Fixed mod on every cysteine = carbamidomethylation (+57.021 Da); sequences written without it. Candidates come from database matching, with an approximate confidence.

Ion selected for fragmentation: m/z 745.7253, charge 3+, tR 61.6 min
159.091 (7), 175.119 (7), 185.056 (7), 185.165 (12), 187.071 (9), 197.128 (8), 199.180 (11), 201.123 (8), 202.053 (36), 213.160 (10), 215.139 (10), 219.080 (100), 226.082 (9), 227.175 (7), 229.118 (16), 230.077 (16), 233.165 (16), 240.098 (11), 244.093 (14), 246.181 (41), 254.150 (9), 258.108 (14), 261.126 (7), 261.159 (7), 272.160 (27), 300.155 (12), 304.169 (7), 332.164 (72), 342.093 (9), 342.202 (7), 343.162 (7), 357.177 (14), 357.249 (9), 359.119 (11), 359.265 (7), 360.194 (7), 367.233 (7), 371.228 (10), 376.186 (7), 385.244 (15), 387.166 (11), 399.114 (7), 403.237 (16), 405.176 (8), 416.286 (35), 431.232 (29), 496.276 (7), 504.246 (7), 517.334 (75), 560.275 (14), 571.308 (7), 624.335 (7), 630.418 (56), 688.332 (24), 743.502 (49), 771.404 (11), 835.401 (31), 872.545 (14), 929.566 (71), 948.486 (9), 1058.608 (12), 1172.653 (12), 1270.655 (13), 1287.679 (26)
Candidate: AM(ox)IVEQFIDNEGELITGIVK [near certain]
Formula: C99H163N23O33S
Error: +1.6 ppm
Matched intensity: 92%
Taxon: Aliivibrio salmonicida
Order taken from the database: A1-M2, V19-K20
Marked peaks:
219.080 b2
517.334 y5
332.164 b3
929.566 y9
630.418 y6
743.502 y7
246.181 y2
416.286 y4
835.401 b7
431.232 b4
272.160 internal-ITG
1287.679 y12
688.332 b6
230.077 internal-DN
229.118 internal-VE
403.237 a4
233.165 internal-FI-CO
385.244 internal-LITG
560.275 b5
258.108 internal-EQ
357.177 internal-VEQ
244.093 internal-NE
872.545 y8
1270.655 y12-NH3
300.155 internal-GEL
185.165 internal-IV-CO
1172.653 y11
1058.608 y10
387.166 internal-EQF-H2O
199.180 internal-LI-CO
359.119 internal-DNE
240.098 internal-EQ-H2O
771.404 b7-CH4SO
213.160 internal-IV
371.228 internal-TGIV
215.139 internal-IT
187.071 internal-EG
254.150 internal-ITG-H2O
226.082 internal-NE-H2O
948.486 b8
201.123 internal-VE-CO
405.176 internal-EQF
197.128 internal-IT-H2O
504.246 internal-VEQF
261.159 internal-FI
227.175 internal-LI
367.233 b4-CH4SO
360.194 internal-M(ox)IV
359.265 y3
261.126 internal-M(ox)I
496.276 b5-CH4SO
343.162 internal-IDN
624.335 b6-CH4SO
304.169 a3
376.186 internal-FID
342.202 internal-IVE

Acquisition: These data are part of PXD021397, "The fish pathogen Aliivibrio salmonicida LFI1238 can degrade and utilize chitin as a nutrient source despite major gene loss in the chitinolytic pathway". Organism of origin: Aliivibrio salmonicida LFI1238. Conditions of this sample: strain: LFI1238; medium: minimal medium with 1% beta-chitin as sole carbon source; time: mid-exponential phase. Enzyme: trypsin. Acquisition details: instrument Q Exactive, fragmentation HCD.